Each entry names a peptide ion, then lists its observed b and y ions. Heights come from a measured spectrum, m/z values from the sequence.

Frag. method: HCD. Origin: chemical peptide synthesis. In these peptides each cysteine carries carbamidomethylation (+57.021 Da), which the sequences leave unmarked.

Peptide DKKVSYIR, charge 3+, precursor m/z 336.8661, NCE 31
144.605 1 y2²⁺
175.119 65 y1
226.137 2 y3²⁺
236.150 3 b4²⁺
244.129 10 b2
269.653 2 y4²⁺
279.666 2 b5²⁺
288.203 100 y2
372.224 9 b3
383.235 6 y6²⁺
447.282 5 y7²⁺
451.266 61 y3
471.293 5 b4
538.298 73 y4
558.325 7 b5
637.367 24 y5
765.462 5 y6

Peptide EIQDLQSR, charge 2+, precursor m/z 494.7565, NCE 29
175.119 8 y1
243.134 12 b2
252.150 1 y4²⁺
262.151 39 y2
371.193 2 b3
373.693 13 y6²⁺
390.210 48 y3
430.235 1 y7²⁺
503.294 41 y4
618.321 100 y5
746.379 91 y6
859.463 1 y7

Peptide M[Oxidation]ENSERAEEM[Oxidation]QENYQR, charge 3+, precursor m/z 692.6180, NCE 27
175.119 7 y1
277.085 22 b2
303.178 6 y2
382.156 3 b6²⁺
391.128 7 b3
417.674 3 b7²⁺
466.241 10 y3
482.195 7 b8²⁺
492.714 10 y7²⁺
546.717 9 b9²⁺
557.235 3 y8²⁺
580.284 27 y4
620.234 12 b10²⁺
684.264 7 b11²⁺
709.326 27 y5
735.326 9 y11²⁺
748.785 6 b12²⁺
799.847 16 y12²⁺
805.807 4 b13²⁺
834.341 7 b7
837.385 21 y6
843.363 46 y13²⁺
887.338 4 b14²⁺
900.384 100 y14²⁺
963.384 12 b8
964.906 24 y15²⁺
984.420 7 y7
1092.426 9 b9
1113.463 4 y8
1239.462 3 b10

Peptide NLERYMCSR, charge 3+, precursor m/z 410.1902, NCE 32
175.119 28 y1
211.594 3 y3²⁺
228.134 2 b2
262.151 24 y2
277.115 2 y4²⁺
358.646 1 y5²⁺
422.182 70 y3
436.697 50 y6²⁺
501.218 100 y7²⁺
513.278 2 b4
553.222 20 y4
557.760 30 y8²⁺
676.341 1 b5
716.285 21 y5

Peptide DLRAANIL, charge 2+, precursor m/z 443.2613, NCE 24
132.102 33 y1
229.118 1 b2
245.186 8 y2
321.172 11 b6²⁺
377.714 7 b7²⁺
385.219 2 b3
456.257 1 b4
527.294 7 b5
641.337 100 b6
657.404 3 y6
754.421 68 b7

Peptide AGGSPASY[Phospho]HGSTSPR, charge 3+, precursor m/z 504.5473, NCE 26
129.066 5 b2
186.087 4 b3
272.172 1 y2
273.119 9 b4
492.700 1 y8²⁺
536.216 8 y9²⁺
571.735 10 y10²⁺
604.305 3 y6
620.261 100 y11²⁺
663.777 6 y12²⁺
692.288 13 y13²⁺
720.799 16 y14²⁺
741.364 2 y7
1071.426 1 y9

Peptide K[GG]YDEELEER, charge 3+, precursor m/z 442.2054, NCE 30
136.074 25 imm Y
175.119 21 y1
261.121 3 b3²⁺
273.648 8 y4²⁺
304.162 49 y2
406.208 11 b2
433.204 100 y3
521.235 18 b3
546.288 63 y4
650.278 23 b4
675.331 17 y5
779.321 28 b5
804.373 5 y6
892.405 2 b6
919.400 2 y7